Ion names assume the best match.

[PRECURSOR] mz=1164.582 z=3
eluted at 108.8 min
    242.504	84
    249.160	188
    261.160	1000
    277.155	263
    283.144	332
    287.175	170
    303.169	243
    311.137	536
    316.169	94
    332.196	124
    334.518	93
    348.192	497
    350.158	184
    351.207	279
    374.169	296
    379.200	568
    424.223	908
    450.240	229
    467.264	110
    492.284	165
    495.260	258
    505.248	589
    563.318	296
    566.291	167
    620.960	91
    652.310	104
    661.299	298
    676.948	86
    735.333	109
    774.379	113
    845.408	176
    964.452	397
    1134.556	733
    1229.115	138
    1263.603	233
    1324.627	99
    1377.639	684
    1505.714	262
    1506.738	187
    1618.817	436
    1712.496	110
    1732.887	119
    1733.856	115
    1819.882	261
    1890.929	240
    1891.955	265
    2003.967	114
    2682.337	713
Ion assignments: 505.248: y4, 735.333: y6, 964.452: y8, 1134.556: y10, 1263.603: y11, 1377.639: y12, 1505.714: y13, 1618.817: y14, 1732.887: y15, 1819.882: y16, 1890.929: y17, 2682.337: y24, 261.160: b2, 424.223: b3, 249.160: int YL-CO, 277.155: int YL, 283.144: int FY-CO, 311.137: int FY, 316.169: int LAM, 348.192: int YLA, 374.169: int PEF, 495.260: int FYLA
Candidate: IFYLAMAPEFFGTIASNLKNEGLTQTEGWSR
Reliability: 0.90
Modifications: none
Molecular formula: C160H239N39O47S
Monoisotopic mass: 3490.7231 Da
Bonds covered: 14 of 30
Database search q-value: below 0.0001
Residues the ladder does not order: I1-F2, L4-A7, P8-I14, G22-L23, T24-Q25, T26-E27, G28-R31

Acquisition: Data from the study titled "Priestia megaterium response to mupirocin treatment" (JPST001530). Taxon: Priestia megaterium NBRC 15308 = ATCC 14581. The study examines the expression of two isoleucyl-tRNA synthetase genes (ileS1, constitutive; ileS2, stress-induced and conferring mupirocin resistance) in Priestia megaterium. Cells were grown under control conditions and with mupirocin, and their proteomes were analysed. Experimental condition: strain: NBRC 15308 (ATCC 14581). Protease for the digest: trypsin. MS/MS acquired on Q Exactive.